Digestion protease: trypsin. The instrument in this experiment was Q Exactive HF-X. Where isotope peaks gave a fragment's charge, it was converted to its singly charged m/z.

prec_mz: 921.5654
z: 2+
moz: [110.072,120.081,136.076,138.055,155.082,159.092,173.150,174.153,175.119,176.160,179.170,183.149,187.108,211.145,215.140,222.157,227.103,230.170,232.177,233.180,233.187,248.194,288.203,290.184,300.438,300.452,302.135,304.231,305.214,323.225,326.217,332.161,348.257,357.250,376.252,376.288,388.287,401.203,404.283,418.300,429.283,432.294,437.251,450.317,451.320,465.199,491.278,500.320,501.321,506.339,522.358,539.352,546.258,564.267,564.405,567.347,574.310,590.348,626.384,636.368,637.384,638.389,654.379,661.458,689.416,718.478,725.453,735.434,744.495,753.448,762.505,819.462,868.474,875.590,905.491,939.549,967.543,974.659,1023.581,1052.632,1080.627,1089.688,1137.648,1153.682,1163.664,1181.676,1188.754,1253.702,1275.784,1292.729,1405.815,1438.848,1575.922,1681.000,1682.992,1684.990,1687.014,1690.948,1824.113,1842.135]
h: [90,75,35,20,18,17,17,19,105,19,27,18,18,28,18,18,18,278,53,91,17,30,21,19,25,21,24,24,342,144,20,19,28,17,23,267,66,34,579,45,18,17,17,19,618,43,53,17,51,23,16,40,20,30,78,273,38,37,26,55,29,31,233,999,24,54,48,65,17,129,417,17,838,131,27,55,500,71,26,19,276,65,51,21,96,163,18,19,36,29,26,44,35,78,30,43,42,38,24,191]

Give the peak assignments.
- 451.32: y(1)
- 564.41: y(2)
- 661.46: y(3)
- 762.51: y(4)
- 875.59: y(5)
- 974.66: y(6)
- 1089.69: y(7)
- 1188.75: y(8)
- 1275.78: y(9)
- 1438.85: y(10)
- 404.28: b(1)
- 567.35: b(2)
- 654.38: b(3)
- 753.45: b(4)
- 868.47: b(5)
- 967.54: b(6)
- 1080.63: b(7)
- 1181.68: b(8)
- 744.50: y(4)-H2O
- 636.37: b(3)-H2O
- 735.43: b(4)-H2O
- 1163.66: b(8)-H2O
- 376.29: a(1)
- 539.35: a(2)
- 626.38: a(3)
- 725.45: a(4)
- 939.55: a(6)
- 1052.63: a(7)
- 1153.68: a(8)
- 1842.14: prec
- 183.15: int. PL-CO
- 187.11: int. SV
- 211.15: int. PL
- 215.14: int. IT
- 302.14: int. SVD
- 401.20: int. SVDV
- 465.20: int. YSVD
- 136.08: Y immonium
- 305.21: tag ion

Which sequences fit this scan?
1) (+304.21)-VYSVDVITPLK(+304.21): 0.99

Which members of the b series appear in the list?
b1, b2, b3, b4, b5, b6, b7 and b8.

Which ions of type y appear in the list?
y1, y2, y3, y4, y5, y6, y7, y8, y9 and y10.

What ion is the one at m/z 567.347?
That peak, m/z 567.347, is b(2): the first 2 residues (VY), charge 1+.